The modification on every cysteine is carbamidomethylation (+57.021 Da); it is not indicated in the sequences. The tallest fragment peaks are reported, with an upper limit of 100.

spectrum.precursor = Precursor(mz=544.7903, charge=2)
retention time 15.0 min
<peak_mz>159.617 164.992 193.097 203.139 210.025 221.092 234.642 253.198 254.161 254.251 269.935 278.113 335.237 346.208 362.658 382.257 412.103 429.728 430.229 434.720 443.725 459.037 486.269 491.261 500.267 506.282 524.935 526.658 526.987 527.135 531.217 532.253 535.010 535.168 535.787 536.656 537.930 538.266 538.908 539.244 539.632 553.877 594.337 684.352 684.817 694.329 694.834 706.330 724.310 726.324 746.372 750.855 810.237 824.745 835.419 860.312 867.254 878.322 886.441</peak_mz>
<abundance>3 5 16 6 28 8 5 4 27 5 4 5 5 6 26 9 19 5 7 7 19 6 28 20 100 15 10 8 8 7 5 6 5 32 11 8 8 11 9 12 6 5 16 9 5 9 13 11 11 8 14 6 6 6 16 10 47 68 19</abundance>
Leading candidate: RPKPDYELA (prob. 95%)
Chemical formula: C49H77N13O15
Bond coverage: 5 of 8
Protein: Pyruvate carboxylase (pycA, A0A0H3JRU9)
Order not shown by the fragments: R1-P2, P4-D5, Y6-E7
Assignments: 203.139 = y2; 254.161 = b2; 382.257 = b3; 434.720 = b7-18^2; 443.725 = b7^2; 491.261 = b8-18^2; 500.267 = b8^2; 535.787 = precursor-18^2; 594.337 = b5; 835.419 = y7; 886.441 = b7

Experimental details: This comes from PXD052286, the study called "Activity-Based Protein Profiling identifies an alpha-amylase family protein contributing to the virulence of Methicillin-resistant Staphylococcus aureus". Sample from Staphylococcus aureus. Sample conditions: strain: USA300 JE2; material: cells; medium: tryptic soy agar with 100 mM MgCl2; time: 24 h growth; extract: streptavidin enrichment of probe-labelled proteins. Cleaved with trypsin. The mass spectrometer used was LTQ Orbitrap, with CID as the fragmentation method.